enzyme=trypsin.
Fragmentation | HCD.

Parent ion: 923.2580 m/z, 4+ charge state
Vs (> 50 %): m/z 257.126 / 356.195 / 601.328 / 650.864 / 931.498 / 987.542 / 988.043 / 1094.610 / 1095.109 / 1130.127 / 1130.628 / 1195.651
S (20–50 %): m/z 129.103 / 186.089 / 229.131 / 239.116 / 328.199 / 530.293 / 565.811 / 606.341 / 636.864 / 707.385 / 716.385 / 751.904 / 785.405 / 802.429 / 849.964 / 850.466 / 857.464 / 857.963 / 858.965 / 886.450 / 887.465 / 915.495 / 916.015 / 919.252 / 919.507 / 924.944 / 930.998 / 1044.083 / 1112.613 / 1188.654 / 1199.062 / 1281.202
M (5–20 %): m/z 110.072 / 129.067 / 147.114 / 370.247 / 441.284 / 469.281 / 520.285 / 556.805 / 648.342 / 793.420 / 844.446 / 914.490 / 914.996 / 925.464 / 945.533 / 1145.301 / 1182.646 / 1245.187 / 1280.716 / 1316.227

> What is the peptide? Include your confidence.
1. GAGAVIHTHSKAAVMATLLFPGREFKITHQEMIK, very strong

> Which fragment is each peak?
* 147.114 = y1
* 520.285 = y4
* 648.342 = y5
* 785.405 = y6
* 886.450 = y7
* 857.464 = y14++
* 930.998 = y15++
* 987.542 = y16++
* 1044.083 = y17++
* 1094.610 = y18++
* 1130.127 = y19++
* 1195.651 = y20++
* 1245.187 = y21++
* 1316.227 = y23++
* 1145.301 = y30+++
* 129.067 = b2
* 186.089 = b3
* 257.126 = b4
* 356.195 = b5
* 469.281 = b6
* 606.341 = b7
* 707.385 = b8
* 844.446 = b9
* 530.293 = b11++
* 565.811 = b12++
* 601.328 = b13++
* 650.864 = b14++
* 716.385 = b15++
* 751.904 = b16++
* 802.429 = b17++
* 858.965 = b18++
* 129.103 = y1-H2O
* 239.116 = b4-H2O
* 1112.613 = b12-H2O
* 556.805 = b12-H2O++
* 793.420 = b17-H2O++
* 849.964 = b18-H2O++
* 229.131 = a4
* 328.199 = a5
* 441.284 = a6
* 370.247 = internal KAAV
* 110.072 = imm. H
* 850.466 = b18-H2O++ M+1
* 857.963 = y14++ M+1
* 931.498 = y15++ M+1
* 988.043 = y16++ M+1
* 1095.109 = y18++ M+1
* 1130.628 = y19++ M+1

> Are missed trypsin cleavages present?
3 (after K11, R23 and K26).